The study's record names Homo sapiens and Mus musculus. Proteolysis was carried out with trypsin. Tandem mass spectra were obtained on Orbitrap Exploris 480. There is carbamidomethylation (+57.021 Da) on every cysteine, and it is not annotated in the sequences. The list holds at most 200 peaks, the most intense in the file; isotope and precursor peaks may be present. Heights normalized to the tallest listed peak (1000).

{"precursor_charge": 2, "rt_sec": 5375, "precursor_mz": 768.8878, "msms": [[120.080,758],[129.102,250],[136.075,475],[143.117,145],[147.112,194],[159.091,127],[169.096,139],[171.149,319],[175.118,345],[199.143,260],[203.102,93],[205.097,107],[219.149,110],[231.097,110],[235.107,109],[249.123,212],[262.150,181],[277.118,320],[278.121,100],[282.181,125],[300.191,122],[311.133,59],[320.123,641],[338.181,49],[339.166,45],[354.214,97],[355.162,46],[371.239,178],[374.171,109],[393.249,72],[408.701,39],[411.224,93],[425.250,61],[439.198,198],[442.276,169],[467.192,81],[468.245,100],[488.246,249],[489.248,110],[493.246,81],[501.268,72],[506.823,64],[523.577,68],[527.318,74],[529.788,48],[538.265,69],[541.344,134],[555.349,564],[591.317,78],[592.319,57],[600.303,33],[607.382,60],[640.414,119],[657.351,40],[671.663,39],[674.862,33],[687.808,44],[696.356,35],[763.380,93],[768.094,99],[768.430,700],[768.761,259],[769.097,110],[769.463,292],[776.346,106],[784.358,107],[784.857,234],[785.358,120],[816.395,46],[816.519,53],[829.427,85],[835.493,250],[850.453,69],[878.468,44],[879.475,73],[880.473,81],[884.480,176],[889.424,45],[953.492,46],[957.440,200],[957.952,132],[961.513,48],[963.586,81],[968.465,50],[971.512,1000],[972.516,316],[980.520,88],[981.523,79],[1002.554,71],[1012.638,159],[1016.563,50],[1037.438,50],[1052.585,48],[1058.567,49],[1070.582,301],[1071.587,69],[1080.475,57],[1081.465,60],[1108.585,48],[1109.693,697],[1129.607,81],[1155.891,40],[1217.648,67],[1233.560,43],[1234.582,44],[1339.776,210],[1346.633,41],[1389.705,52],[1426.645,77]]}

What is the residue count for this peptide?
14 residues long.

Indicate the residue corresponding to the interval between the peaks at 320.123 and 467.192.
The gap is 147.069, which matches phenylalanine (F), residue mass 147.068.

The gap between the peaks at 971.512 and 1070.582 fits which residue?
Spacing 99.070 -> valine (V), residue mass 99.068.

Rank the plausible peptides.
FGDFVSDEVVAPVR
Estimated confidence: secure, 99%

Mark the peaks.
175.118 is y1, 371.239 is y3, 442.276 is y4, 541.344 is y5, 640.414 is y6, 884.480 is y8, 971.512 is y9, 1070.582 is y10, 1217.648 is y11, 1389.705 is y13, 205.097 is b2, 320.123 is b3, 467.192 is b4, 354.214 is y3-NH3, 425.250 is y4-NH3, 439.198 is a4, 120.080 is imm(F), 972.516 is y9 M+1, 1071.587 is y10 M+1
Probably mixed in: VVTEPPVVTLLDKK [z=2] - 147.112 is y1, 199.143 is b2, 300.191 is b3, 816.519 is y7, 1012.638 is y9, 1109.693 is y10, 1339.776 is y12